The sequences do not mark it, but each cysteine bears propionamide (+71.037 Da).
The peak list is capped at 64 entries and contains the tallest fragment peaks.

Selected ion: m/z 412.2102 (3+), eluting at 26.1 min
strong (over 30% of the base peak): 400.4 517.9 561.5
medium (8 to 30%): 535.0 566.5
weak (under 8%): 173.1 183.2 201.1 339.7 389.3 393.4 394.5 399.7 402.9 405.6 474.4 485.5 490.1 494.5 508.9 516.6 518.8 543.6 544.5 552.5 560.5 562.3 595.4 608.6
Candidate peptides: {"ISSGEKEDIEK": 0.99}
Molecular formula: C51H87N13O22
Calculated mass: 1233.6089 Da
Precursor error: -0.1 ppm
Share of listed intensity explained: 65%
Bond coverage: 2 of 10
Protein: Chaperone protein DnaK (dnaK, Q182E8)
Protein positions: 529-539
Interpreted peaks: 201.1 b2 | 508.9 y9-H2O(2+) | 517.9 y9(2+) | 552.5 y10-H2O(2+) | 561.5 y10(2+)

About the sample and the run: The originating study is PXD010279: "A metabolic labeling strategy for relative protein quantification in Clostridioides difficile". Sample organism: Clostridioides difficile 630. Cytosolic protein from sonicated cells, 14N sample mixed 1:1 with 15N heavy standard, SDS-PAGE with 10 gel slices, in-gel trypsin digestion, iRT peptides; nanoLC C18 80 min gradient, LTQ Orbitrap Velos Pro, top-20 DDA. Sample conditions: strain: 630Δerm; material: cells; extract: cytosolic protein fraction; medium: brain heart infusion (BHI) complex medium; time: late exponential phase; internal standard: 15N-labelled cells grown on 15N-CDCM. The proteins underwent trypsin digestion. Instrument used: LTQ Orbitrap Velos. Fragmentation used: CID. Fragment masses are of low resolution, good to about 0.5 m/z.